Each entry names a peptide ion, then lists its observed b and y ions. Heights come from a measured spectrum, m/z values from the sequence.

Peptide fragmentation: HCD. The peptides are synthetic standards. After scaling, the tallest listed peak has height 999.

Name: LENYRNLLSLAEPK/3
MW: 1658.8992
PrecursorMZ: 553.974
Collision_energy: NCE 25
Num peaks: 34
147.113 8 y1
243.134 268 b2
244.166 260 y2
279.168 13 y5++
322.684 34 y6++
338.674 13 b5++
357.177 20 b3
373.208 21 y3
379.226 20 y7++
395.696 66 b6++
444.245 144 y4
452.238 236 b7++
508.780 76 b8++
520.240 3 b4
552.296 47 b9++
557.329 120 y5
570.840 39 y10++
608.838 8 b10++
644.356 825 b11++
644.361 825 y6
652.372 102 y11++
676.341 12 b5
708.878 7 b12++
709.394 999 y12++
757.445 164 y7
773.915 387 y13++
790.384 90 b6
870.529 6 y8
903.468 205 b7
984.572 6 y9
1016.552 39 b8
1103.584 20 b9
1216.668 3 b10
1287.706 2 b11

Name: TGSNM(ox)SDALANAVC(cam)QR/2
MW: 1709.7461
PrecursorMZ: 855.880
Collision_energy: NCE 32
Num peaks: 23
159.076 70 b2
175.119 163 y1
246.108 35 b3
303.178 103 y2
360.151 69 b4
463.208 505 y3
507.187 80 b5
562.277 245 y4
594.219 27 b6
633.314 289 y5
709.246 68 b7
733.330 17 y13++
747.357 517 y6
780.283 51 b8
818.394 999 y7
893.367 30 b9
931.478 529 y8
964.404 14 b10
1002.515 443 y9
1117.542 320 y10
1149.484 30 b12
1204.574 517 y11
1351.609 73 y12

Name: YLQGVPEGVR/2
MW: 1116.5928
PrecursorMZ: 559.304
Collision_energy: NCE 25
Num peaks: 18
175.119 22 y1
274.187 2 y2
277.155 242 b2
279.156 133 y5++
328.690 3 y6++
331.209 48 y3
405.213 156 b3
421.230 345 y8++
460.251 20 y4
462.235 83 b4
477.772 73 y9++
557.304 999 y5
561.303 170 b5
656.373 77 y6
713.394 667 y7
841.453 529 y8
943.488 2 b9
954.537 24 y9

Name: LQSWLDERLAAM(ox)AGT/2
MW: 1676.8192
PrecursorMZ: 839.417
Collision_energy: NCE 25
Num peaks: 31
120.066 30 y1
177.087 40 y2
242.150 999 b2
248.124 41 y3
329.182 281 b3
395.159 251 y4
466.197 255 y5
515.261 109 b4
537.234 50 y6
606.822 58 b10++
628.345 100 b5
642.341 134 b11++
650.318 83 y7
715.858 503 b12++
718.846 28 y13++
743.372 94 b6
751.377 301 b13++
779.888 366 b14++
782.875 51 y14++
806.419 112 y8
935.461 219 y9
1028.516 103 b8
1050.488 417 y10
1141.600 162 b9
1163.573 363 y11
1212.637 568 b10
1283.674 331 b11
1349.652 217 y12
1430.710 112 b12
1436.684 717 y13
1501.747 26 b13

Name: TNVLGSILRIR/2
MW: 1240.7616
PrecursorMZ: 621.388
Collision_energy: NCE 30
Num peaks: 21
175.119 477 y1
216.098 999 b2
288.203 63 y2
315.166 736 b3
379.256 28 y6++
407.767 68 y7++
428.250 81 b4
444.304 17 y3
464.309 149 y8++
485.272 17 b5
513.843 188 y9++
557.388 62 y4
570.864 120 y10++
572.304 17 b6
670.472 53 y5
757.504 53 y6
814.526 400 y7
927.610 281 y8
954.573 141 b9
1026.678 79 y9
1067.657 194 b10

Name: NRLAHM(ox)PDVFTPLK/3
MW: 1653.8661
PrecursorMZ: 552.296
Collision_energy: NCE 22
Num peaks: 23
136.079 10 b2++
147.113 85 y1
296.669 195 b5++
357.250 49 y3
370.187 999 b6++
418.713 12 b7++
455.272 32 b4
458.297 15 y4
458.761 238 y8++
476.227 69 b8++
525.761 46 b9++
532.278 149 y9++
592.331 142 b5
599.295 41 b10++
600.808 28 y10++
605.366 39 y5
649.819 112 b11++
698.346 24 b12++
704.434 53 y6
739.367 113 b6
754.888 112 b13++
819.461 27 y7
916.514 548 y8

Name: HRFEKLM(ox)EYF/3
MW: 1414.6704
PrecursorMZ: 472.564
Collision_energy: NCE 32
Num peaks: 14
147.587 31 b2++
166.086 999 y1
285.643 26 b4++
329.150 88 y2
349.690 51 b5++
406.232 76 b6++
441.236 22 b3
479.750 122 b7++
488.228 29 y7++
544.271 232 b8++
570.278 189 b4
625.803 100 b9++
698.373 82 b5
811.457 59 b6

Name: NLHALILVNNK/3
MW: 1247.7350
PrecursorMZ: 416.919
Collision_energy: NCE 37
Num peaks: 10
147.113 155 y1
228.134 46 b2
261.156 500 y2
365.193 806 b3
375.199 639 y3
436.230 999 b4
474.267 538 y4
549.314 573 b5
587.351 218 y5
662.398 90 b6

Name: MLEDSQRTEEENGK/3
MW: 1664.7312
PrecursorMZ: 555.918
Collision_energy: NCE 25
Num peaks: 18
147.113 4 y1
204.134 6 y2
245.132 136 b2
318.177 9 y3
374.174 20 b3
430.700 2 b7++
447.220 9 y4
481.224 1 b8++
481.731 8 y8++
489.201 7 b4
545.760 13 y9++
576.262 11 y5
589.276 61 y10++
646.789 171 y11++
705.305 4 y6
711.311 999 y12++
767.853 429 y13++
806.353 6 y7

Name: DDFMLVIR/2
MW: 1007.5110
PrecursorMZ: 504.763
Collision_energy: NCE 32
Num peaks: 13
175.119 167 y1
231.061 240 b2
288.203 139 y2
316.202 9 y5++
378.130 279 b3
387.271 396 y3
389.736 12 y6++
500.355 999 y4
509.170 37 b4
622.254 20 b5
631.396 832 y5
778.464 380 y6
893.491 11 y7